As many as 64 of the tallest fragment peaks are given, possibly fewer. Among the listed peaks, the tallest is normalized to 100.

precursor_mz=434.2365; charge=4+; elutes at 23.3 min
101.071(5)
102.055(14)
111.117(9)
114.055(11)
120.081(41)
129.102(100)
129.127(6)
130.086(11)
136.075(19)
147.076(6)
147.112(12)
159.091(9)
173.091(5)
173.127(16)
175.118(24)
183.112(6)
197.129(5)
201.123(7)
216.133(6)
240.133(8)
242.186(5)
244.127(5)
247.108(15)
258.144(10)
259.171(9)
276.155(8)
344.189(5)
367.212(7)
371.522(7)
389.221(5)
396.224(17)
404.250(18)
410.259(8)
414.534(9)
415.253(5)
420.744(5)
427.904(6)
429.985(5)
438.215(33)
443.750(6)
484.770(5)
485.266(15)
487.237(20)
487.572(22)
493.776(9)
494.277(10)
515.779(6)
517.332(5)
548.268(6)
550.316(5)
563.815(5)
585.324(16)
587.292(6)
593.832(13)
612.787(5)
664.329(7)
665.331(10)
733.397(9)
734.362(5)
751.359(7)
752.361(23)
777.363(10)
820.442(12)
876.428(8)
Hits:
* SKDKLDQVSSEIKEK: 0.99
Chemical formula: C73H128N20O28
Bonds covered: 8 of 14
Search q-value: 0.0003
Precursor neutral mass: 1732.917 Da
Order not fixed by the main ion series: S1-K2, D3-D6, Q7-V8, S10-E11
Matched peaks: 101.07: immonium Q | 102.06: immonium E | 129.10: y1-H2O | 130.09: y1-NH3 | 147.11: y1 | 216.13: b2 | 258.14: y2-H2O | 259.17: y4^2 | 276.16: y2 | 344.19: b6^2 | 367.21: y6^2 | 404.25: y3 | 429.99: precursor-NH3^4 | 515.78: y9-NH3^2 | 517.33: y4 | 733.40: y6 | 820.44: y7

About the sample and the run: Derived from Homo sapiens. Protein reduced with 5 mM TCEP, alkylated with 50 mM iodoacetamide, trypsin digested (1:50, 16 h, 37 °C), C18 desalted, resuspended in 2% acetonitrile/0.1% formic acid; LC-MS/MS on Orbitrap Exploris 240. Recorded for this sample: treatment: untreated. The proteins had been digested by trypsin. Instrument = Orbitrap Exploris 240; fragmentation = HCD.